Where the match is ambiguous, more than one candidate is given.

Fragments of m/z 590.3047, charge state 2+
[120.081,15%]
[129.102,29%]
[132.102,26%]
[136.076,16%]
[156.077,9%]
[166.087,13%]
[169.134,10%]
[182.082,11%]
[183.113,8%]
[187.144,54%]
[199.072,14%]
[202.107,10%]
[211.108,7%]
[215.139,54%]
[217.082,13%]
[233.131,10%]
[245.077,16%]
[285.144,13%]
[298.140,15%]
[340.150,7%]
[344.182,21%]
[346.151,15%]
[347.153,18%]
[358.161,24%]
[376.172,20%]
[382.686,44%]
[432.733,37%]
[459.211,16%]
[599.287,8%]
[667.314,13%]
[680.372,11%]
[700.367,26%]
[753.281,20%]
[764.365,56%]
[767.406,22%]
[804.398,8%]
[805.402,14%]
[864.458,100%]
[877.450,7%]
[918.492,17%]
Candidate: DTVPSTARIGY (prob. 99%)
Molecular formula: C51H82N14O18
Mass error: +1.4 ppm
Explained intensity: 28%
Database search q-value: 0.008
Species: Homo sapiens
Measured neutral mass: 1178.595 Da
Fragment annotation:
immonium Y 136.076
y1+ 182.082
b2-H2O+ 199.072
b2+ 217.082
b3-H2O+ 298.140
y8++ 432.733
y6+ 680.372
y7+ 767.406
y8+ 864.458

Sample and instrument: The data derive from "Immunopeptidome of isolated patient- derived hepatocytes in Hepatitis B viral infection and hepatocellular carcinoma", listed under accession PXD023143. Biological source: Homo sapiens. Keep in mind that nobody digested this sample with a protease before measuring it. Precursors were fragmented using HCD; instrument: Orbitrap Fusion Lumos.